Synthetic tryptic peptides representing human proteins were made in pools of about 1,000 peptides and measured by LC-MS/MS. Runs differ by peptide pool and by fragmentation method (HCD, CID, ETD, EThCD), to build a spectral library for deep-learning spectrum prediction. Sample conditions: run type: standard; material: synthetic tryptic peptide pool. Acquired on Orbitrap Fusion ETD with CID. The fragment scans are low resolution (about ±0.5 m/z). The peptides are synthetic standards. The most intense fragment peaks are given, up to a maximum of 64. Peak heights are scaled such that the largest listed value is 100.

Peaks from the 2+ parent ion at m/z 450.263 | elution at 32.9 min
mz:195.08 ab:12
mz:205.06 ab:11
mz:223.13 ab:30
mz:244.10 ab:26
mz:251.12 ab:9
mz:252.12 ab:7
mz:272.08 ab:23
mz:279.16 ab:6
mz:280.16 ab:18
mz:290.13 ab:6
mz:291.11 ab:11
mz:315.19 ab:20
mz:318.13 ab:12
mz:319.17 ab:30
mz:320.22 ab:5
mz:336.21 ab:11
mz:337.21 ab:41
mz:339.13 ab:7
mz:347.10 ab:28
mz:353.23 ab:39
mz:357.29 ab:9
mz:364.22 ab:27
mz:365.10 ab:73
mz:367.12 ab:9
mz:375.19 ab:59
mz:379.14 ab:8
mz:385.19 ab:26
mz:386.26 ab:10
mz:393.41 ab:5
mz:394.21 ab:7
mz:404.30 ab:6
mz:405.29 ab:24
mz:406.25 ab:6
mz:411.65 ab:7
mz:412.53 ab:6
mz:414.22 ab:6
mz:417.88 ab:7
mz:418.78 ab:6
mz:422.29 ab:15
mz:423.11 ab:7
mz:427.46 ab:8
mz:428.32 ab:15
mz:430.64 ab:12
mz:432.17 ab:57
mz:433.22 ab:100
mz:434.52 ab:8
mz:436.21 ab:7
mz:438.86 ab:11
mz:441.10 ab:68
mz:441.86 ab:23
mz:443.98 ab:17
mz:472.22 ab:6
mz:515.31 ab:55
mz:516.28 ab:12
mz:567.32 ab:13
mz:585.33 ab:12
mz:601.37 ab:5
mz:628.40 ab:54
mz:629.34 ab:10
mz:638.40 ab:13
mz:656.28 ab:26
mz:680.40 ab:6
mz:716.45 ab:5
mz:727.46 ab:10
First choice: GDVLSLAPK [99%]
Theoretical neutral mass: 898.5124 Da
Share of listed intensity explained: 35%
Peptide ends: one end was not made by the enzyme
Peak annotations:
244.10	a3 or y2
272.08	b3
315.19	y3
364.22	y7++
367.12	b4-H2O
385.19	b4
386.26	b4 isotope
428.32	y4
441.10	precursor-H2O++
472.22	b5
515.31	y5
516.28	y5 isotope
567.32	b6-H2O
585.33	b6
628.40	y6
629.34	y6 isotope
638.40	b7-H2O
656.28	b7
727.46	y7